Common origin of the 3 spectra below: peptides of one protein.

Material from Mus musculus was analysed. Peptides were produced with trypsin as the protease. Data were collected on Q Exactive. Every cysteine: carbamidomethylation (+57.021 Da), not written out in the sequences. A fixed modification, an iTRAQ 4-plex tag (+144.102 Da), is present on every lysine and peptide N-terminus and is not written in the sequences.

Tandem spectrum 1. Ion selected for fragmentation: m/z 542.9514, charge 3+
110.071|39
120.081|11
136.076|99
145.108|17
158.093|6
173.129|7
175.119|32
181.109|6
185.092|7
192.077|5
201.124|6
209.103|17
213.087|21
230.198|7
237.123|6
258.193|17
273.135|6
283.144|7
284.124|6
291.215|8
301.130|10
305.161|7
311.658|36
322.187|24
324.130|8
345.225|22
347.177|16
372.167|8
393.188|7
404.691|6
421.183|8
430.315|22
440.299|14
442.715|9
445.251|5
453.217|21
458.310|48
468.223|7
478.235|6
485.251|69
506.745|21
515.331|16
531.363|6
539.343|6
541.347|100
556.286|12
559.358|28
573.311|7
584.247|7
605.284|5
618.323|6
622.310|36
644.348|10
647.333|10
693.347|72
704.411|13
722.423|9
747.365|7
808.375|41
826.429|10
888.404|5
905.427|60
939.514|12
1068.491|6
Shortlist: {"LSLTYPDAHYFR": "very high, 99%"}
What each peak is: H immonium (110.071), F immonium (120.081), Y immonium (136.076), cleaved tag (145.108), y1-NH3 (158.093), int. SL-CO (173.129), y1 (175.119), int. AH-CO (181.109), int. PD-CO (185.092), int. SL (201.124), int. AH (209.103), int. PD (213.087), a1 (230.198), b1 (258.193), int. HY-CO (273.135), int. PDA (284.124), int. HY (301.130), y2-NH3 (305.161), y4²⁺ (311.658), y2 (322.187), int. DAH (324.130), b2 (345.225), y5²⁺ (347.177), int. AHY (372.167), y6²⁺ (404.691), int. PDAH (421.183), a3 (430.315), b3-H2O (440.299), y7²⁺ (453.217), b3 (458.310), y3-NH3 (468.223), y3 (485.251), a4 (531.363), b4-H2O (541.347), b4 (559.358), int. PDAHY (584.247), y4-NH3 (605.284), y4 (622.310), y5 (693.347), b5-H2O (704.411), b5 (722.423), y6 (808.375), y7-NH3 (888.404), y7 (905.427), y8 (1068.491)

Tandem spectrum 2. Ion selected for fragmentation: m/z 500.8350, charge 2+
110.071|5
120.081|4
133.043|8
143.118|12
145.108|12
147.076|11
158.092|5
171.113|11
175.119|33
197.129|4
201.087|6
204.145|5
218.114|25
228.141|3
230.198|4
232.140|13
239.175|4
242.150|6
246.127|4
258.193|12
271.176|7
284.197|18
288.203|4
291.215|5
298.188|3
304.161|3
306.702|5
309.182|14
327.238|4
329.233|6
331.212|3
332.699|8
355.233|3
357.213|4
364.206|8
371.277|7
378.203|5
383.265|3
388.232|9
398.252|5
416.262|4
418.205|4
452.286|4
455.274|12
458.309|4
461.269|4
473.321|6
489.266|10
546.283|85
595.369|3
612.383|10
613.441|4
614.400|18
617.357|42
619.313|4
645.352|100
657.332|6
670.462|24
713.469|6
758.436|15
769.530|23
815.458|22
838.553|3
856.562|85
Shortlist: {"SVGLLVLR": "very high, 99%"}
What each peak is: cleaved tag (145.108), y1-NH3 (158.092), y1 (175.119), a1 (204.145), b1 (232.140), y2-NH3 (271.176), y2 (288.203), b2 (331.212), b3 (388.232), y5 (613.441), b5 (614.400), y6 (670.462), b6 (713.469), y7 (769.530)

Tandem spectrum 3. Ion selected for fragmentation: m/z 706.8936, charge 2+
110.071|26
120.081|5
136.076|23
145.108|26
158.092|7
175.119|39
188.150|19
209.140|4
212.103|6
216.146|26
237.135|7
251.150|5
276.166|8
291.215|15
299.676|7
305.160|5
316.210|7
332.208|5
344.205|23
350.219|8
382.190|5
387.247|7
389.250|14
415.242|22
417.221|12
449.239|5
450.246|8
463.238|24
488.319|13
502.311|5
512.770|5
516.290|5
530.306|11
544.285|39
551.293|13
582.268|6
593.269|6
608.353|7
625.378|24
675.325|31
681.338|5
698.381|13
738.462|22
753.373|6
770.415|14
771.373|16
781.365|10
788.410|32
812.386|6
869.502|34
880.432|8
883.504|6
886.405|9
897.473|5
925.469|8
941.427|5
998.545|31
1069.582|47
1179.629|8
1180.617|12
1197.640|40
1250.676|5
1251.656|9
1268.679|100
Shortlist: {"AQAEMLHVLTR": "very high, 99%"}
What each peak is: H immonium (110.071), cleaved tag (145.108), y1-NH3 (158.092), y1 (175.119), a1 (188.150), int. HV-CO (209.140), b1 (216.146), int. HV (237.135), int. LH (251.150), y2 (276.166), a2 (316.210), b2 (344.205), int. LHV (350.219), int. MLH (382.190), a3 (387.247), y3 (389.250), b3 (415.242), b7²⁺ (463.238), y4 (488.319), b8²⁺ (512.770), a4 (516.290), b4 (544.285), y5-NH3 (608.353), y5 (625.378), b5 (675.325), precursor-NH3²⁺ (698.381), y6 (738.462), b6 (788.410), y7 (869.502), a7 (897.473), b7 (925.469), y8 (998.545), y9 (1069.582), y10-H2O (1179.629), y10-NH3 (1180.617), y10 (1197.640)

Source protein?
Sphingomyelin phosphodiesterase 2 (Smpd2, O70572).

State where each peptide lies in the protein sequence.
LSLTYPDAHYFR (63-74), SVGLLVLR (117-124), AQAEMLHVLTR (385-395).

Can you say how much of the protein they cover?
31 of 419 residues; coverage 7%.